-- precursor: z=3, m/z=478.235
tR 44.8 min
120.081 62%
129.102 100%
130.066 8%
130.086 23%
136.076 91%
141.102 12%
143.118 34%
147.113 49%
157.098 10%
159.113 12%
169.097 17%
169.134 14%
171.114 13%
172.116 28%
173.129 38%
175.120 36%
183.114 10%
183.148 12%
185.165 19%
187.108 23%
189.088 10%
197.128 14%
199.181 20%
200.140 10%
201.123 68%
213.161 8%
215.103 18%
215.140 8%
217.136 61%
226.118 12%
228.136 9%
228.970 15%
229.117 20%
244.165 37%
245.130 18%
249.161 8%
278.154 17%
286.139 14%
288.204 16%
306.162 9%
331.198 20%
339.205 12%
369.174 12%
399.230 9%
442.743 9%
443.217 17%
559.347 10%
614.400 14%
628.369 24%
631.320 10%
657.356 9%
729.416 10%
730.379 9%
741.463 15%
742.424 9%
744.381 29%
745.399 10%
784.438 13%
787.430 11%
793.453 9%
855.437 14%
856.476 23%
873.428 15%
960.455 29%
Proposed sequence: MLDLSESTIHMR
Est. probability: 99%
Modified residues: none
Share of listed intensity explained: 17%
Bonds covered: 8 of 11
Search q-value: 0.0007
Peak assignments: y1 at 175.12; y2 at 306.16; y3 at 443.22; y5 at 657.36; y6 at 744.38; y7 at 873.43; y8 at 960.46; b2 at 245.13; a2 at 217.14

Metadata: Conditions of this sample: organism: Metallosphaera javensis; material: whole cells; treatment: none (host monoculture). Digestion: trypsin. Run on Orbitrap Exploris 480, fragmented with HCD.